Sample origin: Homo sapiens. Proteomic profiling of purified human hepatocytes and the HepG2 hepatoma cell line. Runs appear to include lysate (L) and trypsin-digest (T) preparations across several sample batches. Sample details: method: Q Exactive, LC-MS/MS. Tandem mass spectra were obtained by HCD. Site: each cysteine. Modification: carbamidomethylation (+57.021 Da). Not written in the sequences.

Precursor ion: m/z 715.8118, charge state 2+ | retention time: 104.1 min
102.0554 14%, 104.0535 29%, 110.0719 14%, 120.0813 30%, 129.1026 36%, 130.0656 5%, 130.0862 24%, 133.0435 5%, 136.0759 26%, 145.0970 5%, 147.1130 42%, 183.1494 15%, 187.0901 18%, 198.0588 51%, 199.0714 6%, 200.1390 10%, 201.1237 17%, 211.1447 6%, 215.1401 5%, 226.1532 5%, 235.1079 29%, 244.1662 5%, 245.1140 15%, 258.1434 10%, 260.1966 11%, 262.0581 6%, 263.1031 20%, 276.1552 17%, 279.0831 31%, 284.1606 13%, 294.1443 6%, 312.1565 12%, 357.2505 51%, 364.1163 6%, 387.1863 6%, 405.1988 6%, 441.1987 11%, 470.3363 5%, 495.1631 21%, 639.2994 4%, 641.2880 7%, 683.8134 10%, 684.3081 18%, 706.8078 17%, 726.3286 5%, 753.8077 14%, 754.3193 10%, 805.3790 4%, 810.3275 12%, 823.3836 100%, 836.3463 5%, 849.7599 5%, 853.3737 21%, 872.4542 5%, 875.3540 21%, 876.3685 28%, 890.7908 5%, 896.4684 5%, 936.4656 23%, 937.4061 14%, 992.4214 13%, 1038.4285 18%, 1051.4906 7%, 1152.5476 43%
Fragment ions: 147.1130: y1, 276.1552: y2, 405.1988: y3, 639.2994: y5, 726.3286: y6, 823.3836: y7, 936.4656: y8, 1051.4906: y9, 1152.5476: y10, 279.0831: b2, 495.1631: b4, 129.1026: y1-H2O, 130.0862: y1-NH3, 258.1434: y2-H2O, 387.1863: y3-H2O, 805.3790: y7-H2O, 641.2880: y11-H2O(2+), 683.8134: precursor-CH4SO(2+), 706.8078: precursor-H2O(2+), 183.1494: int. LP-CO, 211.1447: int. LP, 235.1079: int. SF, 364.1163: int. M(ox)TD, 102.0554: imm E, 104.0535: imm M, 120.0813: imm F
Possible sequences:
* MM(ox)TDLPSSFEEK (0.75)
* M(ox)MTDLPSSFEEK (0.25)
Positional isomers that this scan does not fully resolve.
Species: Homo sapiens